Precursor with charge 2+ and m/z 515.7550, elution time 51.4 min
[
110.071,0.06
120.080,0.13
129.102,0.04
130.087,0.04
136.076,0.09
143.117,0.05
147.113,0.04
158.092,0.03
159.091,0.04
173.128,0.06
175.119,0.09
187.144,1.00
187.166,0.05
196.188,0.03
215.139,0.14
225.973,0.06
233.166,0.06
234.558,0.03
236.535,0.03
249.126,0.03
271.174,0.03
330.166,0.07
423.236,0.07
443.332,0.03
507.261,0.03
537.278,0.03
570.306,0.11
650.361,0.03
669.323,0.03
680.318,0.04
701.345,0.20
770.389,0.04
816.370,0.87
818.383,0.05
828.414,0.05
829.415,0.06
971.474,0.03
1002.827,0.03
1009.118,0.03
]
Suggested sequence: TIDMFTFR (secure, 99%)
Modifications: none
Monoisotopic mass: 1029.4954 Da
Explained intensity: 70%
Cleavages seen: 5 of 7
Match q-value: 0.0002
Observed mass: 1029.495 Da
Order taken from the database: T1-I2, T6-F7
Peak identities:
175.119  y1
423.236  y3
570.306  y4
701.345  y5
816.370  y6
215.139  b2
330.166  b3
158.092  y1-NH3
187.144  a2
249.126  int FT
120.080  F immonium

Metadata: Species: Scophthalmus maximus. Conditions of this sample: material: liver lipid droplets; time: 48 hours post-injection; treatment: PBS injection (control). Proteolysis was carried out with trypsin. The peptide ions were fragmented by HCD; the mass spectrometer was Q Exactive HF.